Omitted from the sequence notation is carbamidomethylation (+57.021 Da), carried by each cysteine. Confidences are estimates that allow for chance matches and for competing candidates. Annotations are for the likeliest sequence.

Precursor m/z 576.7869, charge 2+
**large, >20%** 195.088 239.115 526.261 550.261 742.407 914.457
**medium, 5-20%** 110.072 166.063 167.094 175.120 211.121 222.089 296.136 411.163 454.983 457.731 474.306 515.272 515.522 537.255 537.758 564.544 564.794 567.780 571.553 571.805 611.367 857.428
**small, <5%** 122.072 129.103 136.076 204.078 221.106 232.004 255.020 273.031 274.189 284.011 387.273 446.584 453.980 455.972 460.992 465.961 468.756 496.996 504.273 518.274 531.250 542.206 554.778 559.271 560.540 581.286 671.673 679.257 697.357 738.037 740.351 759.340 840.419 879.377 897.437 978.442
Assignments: immonium H = 110.072 | int. HG-CO = 167.094 | y1 = 175.120 | int. HG = 195.088 | a2 = 211.121 | b2-H2O = 221.106 | b2 = 239.115 | y2 = 274.189 | b3 = 296.136 | y3 = 387.273 | b4 = 411.163 | y8++ = 457.731 | y4 = 474.306 | y9++ = 526.261 | b5 = 542.206 | p-H2O++ = 567.780 | y5 = 611.367 | y6 = 742.407 | y7 = 857.428 | b8 = 879.377 | y8-NH3 = 897.437 | y8 = 914.457 | b9 = 978.442
Match: THGDMHSLVR
Assignment confidence: 0.99
Theoretical neutral mass: 1151.5506 Da
Mass error: +7.5 ppm
Source protein: Tribbles homolog 3 (TRIB3, Q96RU7)
Organism: Homo sapiens

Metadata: Sample origin: Homo sapiens. Proteolysis: trypsin. Fragmentation by HCD.